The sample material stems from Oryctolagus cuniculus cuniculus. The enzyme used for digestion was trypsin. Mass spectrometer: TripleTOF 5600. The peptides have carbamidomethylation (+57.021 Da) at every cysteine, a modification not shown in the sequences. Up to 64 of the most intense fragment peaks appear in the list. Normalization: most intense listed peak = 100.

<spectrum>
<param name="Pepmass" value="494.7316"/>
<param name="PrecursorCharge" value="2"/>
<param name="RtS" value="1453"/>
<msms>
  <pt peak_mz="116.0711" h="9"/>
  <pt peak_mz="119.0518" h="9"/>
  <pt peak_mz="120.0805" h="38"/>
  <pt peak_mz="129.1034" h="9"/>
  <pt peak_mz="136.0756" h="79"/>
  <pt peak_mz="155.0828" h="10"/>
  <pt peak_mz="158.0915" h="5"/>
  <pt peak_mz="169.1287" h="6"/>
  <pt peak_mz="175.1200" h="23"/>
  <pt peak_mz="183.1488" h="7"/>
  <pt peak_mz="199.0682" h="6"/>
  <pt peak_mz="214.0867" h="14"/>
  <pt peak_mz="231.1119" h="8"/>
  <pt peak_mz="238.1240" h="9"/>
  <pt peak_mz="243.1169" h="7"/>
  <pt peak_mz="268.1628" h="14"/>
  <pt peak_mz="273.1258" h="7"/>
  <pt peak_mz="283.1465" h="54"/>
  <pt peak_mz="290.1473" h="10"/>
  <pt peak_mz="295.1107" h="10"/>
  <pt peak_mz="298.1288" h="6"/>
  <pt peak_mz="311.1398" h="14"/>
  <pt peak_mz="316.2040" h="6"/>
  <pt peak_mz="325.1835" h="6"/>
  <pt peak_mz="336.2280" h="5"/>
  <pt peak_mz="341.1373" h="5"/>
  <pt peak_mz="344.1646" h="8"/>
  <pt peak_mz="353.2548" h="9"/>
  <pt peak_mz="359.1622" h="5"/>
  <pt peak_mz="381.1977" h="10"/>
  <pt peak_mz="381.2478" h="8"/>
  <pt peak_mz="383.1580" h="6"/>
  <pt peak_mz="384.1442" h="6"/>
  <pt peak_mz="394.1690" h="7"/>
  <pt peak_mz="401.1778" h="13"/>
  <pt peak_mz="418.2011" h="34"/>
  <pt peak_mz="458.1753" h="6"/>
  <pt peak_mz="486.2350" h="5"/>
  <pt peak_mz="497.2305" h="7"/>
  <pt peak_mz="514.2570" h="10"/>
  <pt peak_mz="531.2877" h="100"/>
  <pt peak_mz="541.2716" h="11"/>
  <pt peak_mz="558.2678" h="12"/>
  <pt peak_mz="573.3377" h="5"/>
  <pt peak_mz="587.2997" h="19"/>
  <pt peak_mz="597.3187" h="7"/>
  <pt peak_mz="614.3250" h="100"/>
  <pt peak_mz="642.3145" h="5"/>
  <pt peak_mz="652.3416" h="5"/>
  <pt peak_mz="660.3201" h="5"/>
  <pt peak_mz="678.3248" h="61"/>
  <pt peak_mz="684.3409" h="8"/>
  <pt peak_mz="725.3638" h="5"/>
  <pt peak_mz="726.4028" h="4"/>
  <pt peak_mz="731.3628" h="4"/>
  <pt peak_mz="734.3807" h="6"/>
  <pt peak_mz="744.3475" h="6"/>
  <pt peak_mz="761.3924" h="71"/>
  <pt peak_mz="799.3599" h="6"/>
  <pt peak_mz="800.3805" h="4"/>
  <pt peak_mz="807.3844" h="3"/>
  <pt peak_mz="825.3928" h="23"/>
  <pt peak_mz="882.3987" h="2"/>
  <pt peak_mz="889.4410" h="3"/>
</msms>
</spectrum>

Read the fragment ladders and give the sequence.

The neutral mass is 987.449 Da for the 2+ precursor at m/z 494.7316.

For the y series, read from the C-terminus and start from water plus a proton (19.018):
y1 175.1200: +156.1022 = R
y2 290.1473: +115.0273 = D
y3 418.2011: +128.0538 = Q
y4 531.2877: +113.0866 = L/I
y5 678.3248: +147.0371 = M(+15.99)
y6 825.3928: +147.0680 = F
Final y -> MH+: 163.06 = Y

From the N-terminus, the b series, with one proton (1.007) as its origin:
b2 311.1398: +310.1325 = a gap (could be F + Y, in either order)
b3 458.1753: +147.0355 = M(+15.99)

Assigned peptide YFM[Oxidation]IQDR, theoretical mass 987.448 Da. These steps cannot tell L from I.

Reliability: confident, 99%
What each peak is:
  175.1200 y1 +R
  290.1473 y2 +D
  418.2011 y3 +Q
  531.2877 y4 +I
  678.3248 y5 +M[Oxidation]
  825.3928 y6 +F
  311.1398 b2 +YF
  458.1753 b3 +M[Oxidation]
  158.0915 y1-17
  401.1778 y3-17
  514.2570 y4-17
  614.3250 y5-64
  660.3201 y5-18
  761.3924 y6-64
  807.3844 y6-18
  283.1465 a2
  295.1107 internal FM[Oxidation]
  120.0805 imm F
  136.0756 imm Y